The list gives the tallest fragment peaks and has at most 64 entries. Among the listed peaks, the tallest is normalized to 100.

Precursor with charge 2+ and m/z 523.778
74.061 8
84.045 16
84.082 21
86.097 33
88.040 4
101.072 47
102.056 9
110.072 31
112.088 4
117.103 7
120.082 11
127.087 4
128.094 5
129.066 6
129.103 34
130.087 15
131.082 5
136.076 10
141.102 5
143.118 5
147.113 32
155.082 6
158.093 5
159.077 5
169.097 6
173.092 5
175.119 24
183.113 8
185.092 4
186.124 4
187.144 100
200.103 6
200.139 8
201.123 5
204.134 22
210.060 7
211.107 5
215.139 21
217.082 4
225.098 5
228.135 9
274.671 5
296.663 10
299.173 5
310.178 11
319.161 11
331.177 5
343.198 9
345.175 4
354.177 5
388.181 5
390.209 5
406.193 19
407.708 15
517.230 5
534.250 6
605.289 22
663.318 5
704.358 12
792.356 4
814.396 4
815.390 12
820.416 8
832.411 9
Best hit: TLQVAQSN(+0.98)GK, probability 99%
Mods: deamidation on N8
From protein: Probable dynactin subunit 2 (dnc-2, Q09248)
Organism: Caenorhabditis elegans
Peak assignments:
a1 74.061
imm. Q-NH3 84.045
imm. K-NH3 84.082
imm. L/I 86.097
imm. Q 101.072
y1-H2O 129.103
y1-NH3 130.087
y1 147.113
y2-H2O 186.124
a2 187.144
internal AQ 200.103
internal QV-CO 200.139
y2 204.134
b2 215.139
internal QV 228.135
internal QVA 299.173
y3 319.161
b3 343.198
y4-H2O 388.181
y4 406.193
y8-H2O^2 407.708
y5-NH3 517.230
y5 534.250
y6 605.289
y7 704.358
y8-NH3 815.390
y8 832.411

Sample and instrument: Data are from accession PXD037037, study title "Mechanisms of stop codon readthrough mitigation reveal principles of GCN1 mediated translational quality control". Species in the dataset: Caenorhabditis elegans and Homo sapiens. Protease used: trypsin. Which instrument and fragmentation? Q Exactive HF and HCD.